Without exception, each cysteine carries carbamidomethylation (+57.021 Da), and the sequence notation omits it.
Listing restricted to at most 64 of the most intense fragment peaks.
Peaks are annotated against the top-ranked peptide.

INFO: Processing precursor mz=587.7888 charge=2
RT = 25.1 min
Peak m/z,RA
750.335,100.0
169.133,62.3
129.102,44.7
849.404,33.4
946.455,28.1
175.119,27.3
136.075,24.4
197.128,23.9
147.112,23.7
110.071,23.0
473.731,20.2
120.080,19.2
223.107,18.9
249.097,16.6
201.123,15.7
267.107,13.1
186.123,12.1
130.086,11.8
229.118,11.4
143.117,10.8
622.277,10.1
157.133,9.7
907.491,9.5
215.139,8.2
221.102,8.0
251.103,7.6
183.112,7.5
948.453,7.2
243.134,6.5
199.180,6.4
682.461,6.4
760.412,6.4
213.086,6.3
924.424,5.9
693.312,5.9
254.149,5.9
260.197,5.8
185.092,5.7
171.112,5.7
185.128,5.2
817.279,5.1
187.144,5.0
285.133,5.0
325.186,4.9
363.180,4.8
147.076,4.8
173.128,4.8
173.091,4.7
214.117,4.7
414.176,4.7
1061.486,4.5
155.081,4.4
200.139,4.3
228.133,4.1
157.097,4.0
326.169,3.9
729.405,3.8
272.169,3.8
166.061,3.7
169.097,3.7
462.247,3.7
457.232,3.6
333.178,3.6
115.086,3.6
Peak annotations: 175.119 = y1 +R | 363.180 = y3 +GM | 462.247 = y4 +V | 622.277 = y5 +C | 693.312 = y6 +A | 750.335 = y7 +G | 849.404 = y8 +V | 946.455 = y9 +P | 473.731 = y9 2+ | 1061.486 = y10 +D | 229.118 = b2 +ID | 326.169 = b3 +P | 201.123 = a2 | 228.133 = VGA internal | 254.149 = PVG internal | 325.186 = PVGA internal
Proposed sequence: IDPVGACVGMR (prob. 0.99)
Chemical formula: C48H83N15O15S2 | Calculated monoisotopic mass: 1173.5634 Da | Precursor mass error: -0.3 ppm | Explained intensity: 36% | Bond coverage: 9 of 10 | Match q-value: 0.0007 | Neutral mass: 1173.563 Da

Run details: Recorded for this sample: organism: human gut metagenome; material: feces (ex vivo cultured gut microbiota). The protein sample was treated with trypsin for digestion. Fragmentation was carried out by HCD, with Orbitrap Exploris 480 as the instrument.